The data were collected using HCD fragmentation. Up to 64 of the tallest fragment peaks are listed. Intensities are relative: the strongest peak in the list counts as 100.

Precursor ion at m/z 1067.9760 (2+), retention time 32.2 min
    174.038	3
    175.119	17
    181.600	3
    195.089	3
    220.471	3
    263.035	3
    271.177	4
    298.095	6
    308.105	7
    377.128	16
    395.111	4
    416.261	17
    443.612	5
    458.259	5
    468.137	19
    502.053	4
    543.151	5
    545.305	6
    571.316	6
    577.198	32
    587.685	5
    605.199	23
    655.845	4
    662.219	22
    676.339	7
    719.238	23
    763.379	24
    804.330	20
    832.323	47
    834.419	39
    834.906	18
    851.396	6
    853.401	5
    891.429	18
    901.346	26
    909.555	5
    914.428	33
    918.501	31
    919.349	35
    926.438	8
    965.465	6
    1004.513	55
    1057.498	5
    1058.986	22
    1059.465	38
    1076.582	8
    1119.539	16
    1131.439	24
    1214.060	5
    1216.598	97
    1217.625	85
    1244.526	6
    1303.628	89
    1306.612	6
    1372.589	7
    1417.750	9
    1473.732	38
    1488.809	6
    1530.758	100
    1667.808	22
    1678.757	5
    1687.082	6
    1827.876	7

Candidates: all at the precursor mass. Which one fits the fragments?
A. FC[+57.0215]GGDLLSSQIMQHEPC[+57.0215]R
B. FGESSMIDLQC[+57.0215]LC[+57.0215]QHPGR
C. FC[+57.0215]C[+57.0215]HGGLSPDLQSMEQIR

Best fit: C
A count of matched b and y ions gives 5 for A, 1 for B and 26 for C.

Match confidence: 0.99
Fragment annotation: 175.119 y(1); 195.089 int HG; 271.177 y(2)-17; 298.095 int C[+57.0215]H; 308.105 b(2); 416.261 y(3); 468.137 b(3); 545.305 y(4); 577.198 a(4); 605.199 b(4); 662.219 b(5); 676.339 y(5); 719.238 b(6); 763.379 y(6); 804.330 a(7); 832.323 b(7); 834.419 y(15)^2; 891.429 y(7); 901.346 b(8)-18; 914.428 y(16)^2; 919.349 b(8); 1004.513 y(8); 1058.986 precursor-18^2; 1059.465 precursor-17^2; 1119.539 y(9); 1131.439 b(10); 1216.598 y(10); 1244.526 b(11); 1303.628 y(11); 1372.589 b(12); 1473.732 y(13); 1530.758 y(14); 1667.808 y(15); 1827.876 y(16)